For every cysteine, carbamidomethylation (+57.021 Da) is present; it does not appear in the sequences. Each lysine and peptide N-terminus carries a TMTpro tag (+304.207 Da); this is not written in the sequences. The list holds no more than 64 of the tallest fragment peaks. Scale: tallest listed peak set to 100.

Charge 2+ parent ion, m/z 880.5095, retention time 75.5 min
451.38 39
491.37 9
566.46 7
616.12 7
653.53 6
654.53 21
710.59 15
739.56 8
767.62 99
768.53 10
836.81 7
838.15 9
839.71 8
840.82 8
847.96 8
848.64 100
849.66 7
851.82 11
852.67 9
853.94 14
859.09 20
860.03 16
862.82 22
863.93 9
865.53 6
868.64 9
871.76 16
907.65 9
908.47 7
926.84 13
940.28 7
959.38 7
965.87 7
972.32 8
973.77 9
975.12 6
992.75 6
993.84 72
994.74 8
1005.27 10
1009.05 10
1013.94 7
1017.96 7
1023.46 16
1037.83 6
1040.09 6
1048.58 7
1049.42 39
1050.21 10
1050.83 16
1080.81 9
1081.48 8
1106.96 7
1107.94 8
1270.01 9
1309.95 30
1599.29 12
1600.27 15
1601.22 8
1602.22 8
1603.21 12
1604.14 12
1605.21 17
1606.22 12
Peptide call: GEYILLGGSDK
Estimated confidence: 99%
PTMs: only the fixed ones
Elemental formula: C67[13C]14H132N14[15N]4O24
Monoisotopic mass: 1759.0013 Da
Precursor mass error: +1.8 ppm
Share of listed intensity explained: 39%
From protein: Intraflagellar transport protein 122 homolog (IFT122, Q9HBG6)
Neutral mass: 1759.004 Da
Stretches of unproven order: G1-E2, L5-G7
Assigned peaks:
451.38 → y1
566.46 → y2
653.53 → y3
710.59 → y4
993.84 → y7
1106.96 → y8
1270.01 → y9
491.37 → b2
654.53 → b3
1050.83 → b7
1107.94 → b8
1309.95 → b10
739.56 → a4
965.87 → a6
767.62 → y5 or b4
871.76 → prec-H2O^2+
994.74 → y7 isotope

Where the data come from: The sample derives from Homo sapiens. Experimental condition: strain: Ramos; material: cells. The proteins were cleaved with trypsin. Fragment ions were generated by CID. Fragment masses are of low resolution, good to about 0.5 m/z.